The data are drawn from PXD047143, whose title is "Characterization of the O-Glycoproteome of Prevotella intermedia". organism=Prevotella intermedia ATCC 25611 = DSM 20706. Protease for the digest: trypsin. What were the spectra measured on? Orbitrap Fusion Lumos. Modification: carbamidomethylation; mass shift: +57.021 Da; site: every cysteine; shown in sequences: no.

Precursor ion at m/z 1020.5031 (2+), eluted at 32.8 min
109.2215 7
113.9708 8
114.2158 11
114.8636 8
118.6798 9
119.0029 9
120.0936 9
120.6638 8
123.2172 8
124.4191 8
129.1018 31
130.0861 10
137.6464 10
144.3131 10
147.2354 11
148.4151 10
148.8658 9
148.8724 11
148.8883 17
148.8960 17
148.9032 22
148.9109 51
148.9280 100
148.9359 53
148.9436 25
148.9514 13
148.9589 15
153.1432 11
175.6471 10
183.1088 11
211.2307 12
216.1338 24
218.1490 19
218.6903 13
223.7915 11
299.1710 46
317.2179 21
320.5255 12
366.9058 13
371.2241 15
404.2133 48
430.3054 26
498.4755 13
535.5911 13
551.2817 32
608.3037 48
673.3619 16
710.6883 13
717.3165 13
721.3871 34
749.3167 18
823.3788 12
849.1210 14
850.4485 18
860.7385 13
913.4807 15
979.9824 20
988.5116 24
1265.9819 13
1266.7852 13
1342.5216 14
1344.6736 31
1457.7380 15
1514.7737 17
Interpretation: SKM(ox)YGISGNNGENEILAVK
ID confidence: 0.90
Not ruled out: none found
Modifications: oxidation on M3
Calculated mass: 2038.9994 Da
Share of listed intensity explained: 21%
Cleavages seen: 6 of 18
Stretches of unproven order: S1-K2, M3-Y4, G5-I6, S7-E14, A17-K19
Peak assignments: y1-H2O at 129.1018 | y1-NH3 at 130.0861 | b2 at 216.1338 | b3-CH4SO at 299.1710 | y3 at 317.2179 | y4 at 430.3054 | b14^2+ at 749.3167 | prec-CH4SO^2+ at 988.5116 | y13 at 1344.6736 | y15 at 1514.7737